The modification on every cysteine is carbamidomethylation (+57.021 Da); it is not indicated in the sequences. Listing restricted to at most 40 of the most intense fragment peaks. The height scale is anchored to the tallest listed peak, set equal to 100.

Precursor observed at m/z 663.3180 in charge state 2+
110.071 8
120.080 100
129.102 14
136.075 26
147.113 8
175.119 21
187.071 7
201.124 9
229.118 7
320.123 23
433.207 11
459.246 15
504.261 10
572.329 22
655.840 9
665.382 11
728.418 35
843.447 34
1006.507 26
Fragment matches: 110.071 is Imm-H, 120.080 is Imm-F, 136.075 is Imm-Y, 175.119 is y(1), 320.123 is b(3), 459.246 is y(3), 572.329 is y(4), 728.418 is y(6), 843.447 is y(7), 1006.507 is y(8)
Likeliest peptide: DGFYDGVIFHR
Confidence: 99%
Mods: none | Chemical formula: C62H84N16O17 | Calculated mass: 1324.6200 Da | Error: +1.1 ppm | Matched intensity: 78% | Precursor neutral mass: 1324.621 Da | Stretches of unproven order: D1-F3, G6-V7, F9-H10

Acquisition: The sample: material: biological traces on historical clothing; extract: SDS-PAGE single band, trypsin digest. Protein cleavage by trypsin. Note that the instrument was Orbitrap Astral.